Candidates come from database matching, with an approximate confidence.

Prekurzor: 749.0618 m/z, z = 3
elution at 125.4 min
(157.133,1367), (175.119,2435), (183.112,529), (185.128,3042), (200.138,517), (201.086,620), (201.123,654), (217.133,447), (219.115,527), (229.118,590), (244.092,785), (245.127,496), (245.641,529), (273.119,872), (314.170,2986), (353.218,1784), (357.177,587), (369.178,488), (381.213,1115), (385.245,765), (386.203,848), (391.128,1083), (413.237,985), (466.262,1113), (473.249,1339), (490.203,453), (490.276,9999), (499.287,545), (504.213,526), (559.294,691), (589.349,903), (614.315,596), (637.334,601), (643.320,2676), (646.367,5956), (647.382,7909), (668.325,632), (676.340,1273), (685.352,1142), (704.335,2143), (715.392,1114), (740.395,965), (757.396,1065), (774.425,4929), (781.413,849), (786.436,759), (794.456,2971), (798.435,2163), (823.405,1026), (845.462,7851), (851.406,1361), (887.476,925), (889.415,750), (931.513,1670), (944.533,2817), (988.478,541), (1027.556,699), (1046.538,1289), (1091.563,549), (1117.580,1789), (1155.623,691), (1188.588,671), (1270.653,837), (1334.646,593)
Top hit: LAEVSANIIDQM[Oxidation]VAQGVPFAR
Confidence in the match: high, 99%
Other contenders: nothing close
Chemical formula: C98H161N27O31S; Monoisotopic mass: 2244.1573 Da; Error: +2.8 ppm; Cleavages seen: 14 of 20; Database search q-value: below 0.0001; Source protein: succinate dehydrogenase (sdhA, A0A150WD54); Residues: 118-138; Observed mass: 2244.164 Da; Order not fixed by the main ion series: L1-A2, S5-N7, D10-Q11, P18-A20
Fragment annotation:
- a2, 157.133
- y1, 175.119
- b2, 185.128
- AE internal, 201.086
- EV-CO internal, 201.123
- PF-CO internal, 217.133
- FA internal, 219.115
- EV internal, 229.118
- DQ internal, 244.092
- PF internal, 245.127
- y4^2+, 245.641
- SAN internal, 273.119
- b3, 314.170
- IDQ internal, 357.177
- a4, 385.245
- SANI internal, 386.203
- DQM[Oxidation] internal, 391.128
- b4, 413.237
- y4-NH3, 473.249
- y4, 490.276
- IDQM[Oxidation] internal, 504.213
- y5, 589.349
- y6, 646.367
- b7-NH3, 668.325
- b7, 685.352
- y7-NH3, 757.396
- y7, 774.425
- b8-NH3, 781.413
- b8, 798.435
- y8, 845.462
- y9, 944.533
- y10, 1091.563
- y11-CH4SO, 1155.623
- y12-CH4SO, 1270.653
- y12, 1334.646

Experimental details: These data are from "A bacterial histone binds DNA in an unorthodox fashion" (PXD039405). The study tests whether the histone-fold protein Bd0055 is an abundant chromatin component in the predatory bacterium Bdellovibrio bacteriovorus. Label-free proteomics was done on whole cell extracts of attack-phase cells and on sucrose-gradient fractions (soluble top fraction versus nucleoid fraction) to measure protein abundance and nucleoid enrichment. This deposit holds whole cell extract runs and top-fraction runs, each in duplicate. Sample details: organism: Bdellovibrio bacteriovorus; material: cells; extract: whole cell extract; method: Q Exactive, HCD, 120 min gradient. The digest was prepared with trypsin. The experiment used HCD for fragmentation.